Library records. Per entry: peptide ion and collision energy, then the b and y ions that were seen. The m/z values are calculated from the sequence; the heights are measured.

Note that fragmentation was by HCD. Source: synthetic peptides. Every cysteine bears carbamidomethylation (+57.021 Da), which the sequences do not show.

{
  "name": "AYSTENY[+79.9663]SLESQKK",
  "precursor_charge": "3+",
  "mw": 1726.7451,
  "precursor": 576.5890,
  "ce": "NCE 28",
  "msms": [[747.330, 1.00, "y(12)^2"], [703.814, 0.25, "y(11)^2"], [235.108, 0.18, "b(2)"], [490.298, 0.13, "y(4)"], [588.768, 0.13, "y(9)^2"], [619.341, 0.11, "y(5)"], [819.457, 0.11, "y(7)"], [653.290, 0.10, "y(10)^2"], [828.861, 0.07, "y(13)^2"], [1062.487, 0.06, "y(8)"], [1176.530, 0.06, "y(9)"], [732.425, 0.05, "y(6)"], [147.113, 0.04, "y(1)"], [275.208, 0.03, "y(2)"], [322.140, 0.03, "b(3)"], [403.266, 0.02, "y(3)"]]
}

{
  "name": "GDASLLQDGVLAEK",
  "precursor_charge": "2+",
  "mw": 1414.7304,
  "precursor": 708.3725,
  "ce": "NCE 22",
  "msms": [[972.536, 1.00, "y(9)"], [859.452, 0.97, "y(8)"], [444.209, 0.59, "b(5)"], [347.193, 0.57, "y(3)"], [557.293, 0.57, "b(6)"], [731.393, 0.52, "y(7)"], [460.277, 0.45, "y(4)"], [276.155, 0.34, "y(2)"], [331.125, 0.32, "b(4)"], [616.366, 0.29, "y(6)"], [1085.620, 0.23, "y(10)"], [586.830, 0.21, "y(11)^2"], [147.113, 0.19, "y(1)"], [685.352, 0.18, "b(7)"], [244.093, 0.17, "b(3)"], [622.348, 0.17, "y(12)^2"], [1069.552, 0.12, "b(11)"], [956.468, 0.11, "b(10)"], [1172.652, 0.10, "y(11)"], [800.378, 0.09, "b(8)"], [543.314, 0.08, "y(10)^2"], [486.772, 0.07, "y(9)^2"], [1140.589, 0.07, "b(12)"], [1269.632, 0.06, "b(13)"], [559.345, 0.05, "y(5)"], [173.056, 0.04, "b(2)"], [679.862, 0.01, "y(13)^2"], [857.400, 0.01, "b(9)"]]
}

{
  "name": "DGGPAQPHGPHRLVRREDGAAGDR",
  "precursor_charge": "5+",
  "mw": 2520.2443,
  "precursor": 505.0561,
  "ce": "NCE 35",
  "msms": [[666.016, 1.00, "y(18)^3"], [173.056, 0.56, "b(2)"], [546.263, 0.52, "y(6)"], [175.119, 0.45, "y(1)"], [587.979, 0.18, "y(16)^3"], [732.381, 0.18, "y(20)^3"], [708.702, 0.17, "y(19)^3"], [633.665, 0.16, "y(17)^3"], [230.077, 0.15, "b(3)"], [489.242, 0.05, "y(5)"], [568.972, 0.05, "y(15)^3"], [473.720, 0.04, "y(9)^2"], [620.994, 0.04, "b(17)^3"], [398.167, 0.02, "b(5)"], [327.130, 0.01, "b(4)"], [347.167, 0.01, "y(3)"], [418.204, 0.01, "y(4)"], [725.702, 0.01, "b(21)^3"]]
}

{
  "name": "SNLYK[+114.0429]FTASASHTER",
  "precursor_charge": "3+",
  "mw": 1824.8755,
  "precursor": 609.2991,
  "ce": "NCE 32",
  "msms": [[202.082, 1.00, "b(2)"], [787.369, 0.70, "y(7)"], [959.454, 0.67, "y(9)"], [1106.522, 0.58, "y(10)"], [858.406, 0.51, "y(8)"], [629.300, 0.50, "y(5)"], [674.834, 0.45, "y(11)^2"], [315.166, 0.40, "b(3)"], [756.365, 0.34, "y(12)^2"], [553.765, 0.33, "y(10)^2"], [700.337, 0.31, "y(6)"], [542.268, 0.29, "y(4)"], [405.209, 0.25, "y(3)"], [175.119, 0.23, "y(1)"], [480.231, 0.20, "y(9)^2"], [394.188, 0.14, "y(7)^2"], [429.707, 0.13, "y(8)^2"], [812.908, 0.11, "y(13)^2"], [304.162, 0.08, "y(2)"], [271.638, 0.07, "y(4)^2"], [478.230, 0.06, "b(4)"], [720.367, 0.06, "b(5)"], [350.672, 0.05, "y(6)^2"]]
}

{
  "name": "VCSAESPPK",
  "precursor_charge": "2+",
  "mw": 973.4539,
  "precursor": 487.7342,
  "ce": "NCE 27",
  "msms": [[715.362, 1.00, "y(7)"], [438.200, 0.41, "y(8)^2"], [260.106, 0.31, "b(2)"], [875.393, 0.27, "y(8)"], [341.218, 0.15, "y(3)"], [628.330, 0.12, "y(6)"], [428.250, 0.11, "y(4)"], [557.293, 0.06, "y(5)"], [147.113, 0.03, "y(1)"], [244.166, 0.03, "y(2)"], [347.138, 0.03, "b(3)"], [731.303, 0.02, "b(7)"]]
}

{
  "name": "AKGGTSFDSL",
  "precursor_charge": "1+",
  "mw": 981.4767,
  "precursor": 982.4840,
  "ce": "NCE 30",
  "msms": [[764.357, 1.00, "b(8)"], [649.330, 0.35, "b(7)"], [851.389, 0.33, "b(9)"], [783.352, 0.29, "y(8)"], [911.447, 0.25, "y(9)"], [415.230, 0.24, "b(5)"], [502.262, 0.19, "b(6)"], [219.134, 0.11, "y(2)"], [200.139, 0.10, "b(2)"], [314.182, 0.07, "b(4)"], [481.229, 0.07, "y(4)"], [334.161, 0.06, "y(3)"]]
}

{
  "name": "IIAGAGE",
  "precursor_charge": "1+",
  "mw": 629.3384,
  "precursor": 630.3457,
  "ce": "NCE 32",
  "msms": [[227.175, 1.00, "b(2)"], [205.082, 0.94, "y(2)"], [404.178, 0.90, "y(5)"], [333.140, 0.45, "y(4)"], [355.234, 0.39, "b(4)"], [276.119, 0.37, "y(3)"], [298.213, 0.18, "b(3)"], [148.060, 0.15, "y(1)"], [426.271, 0.14, "b(5)"], [517.262, 0.07, "y(6)"]]
}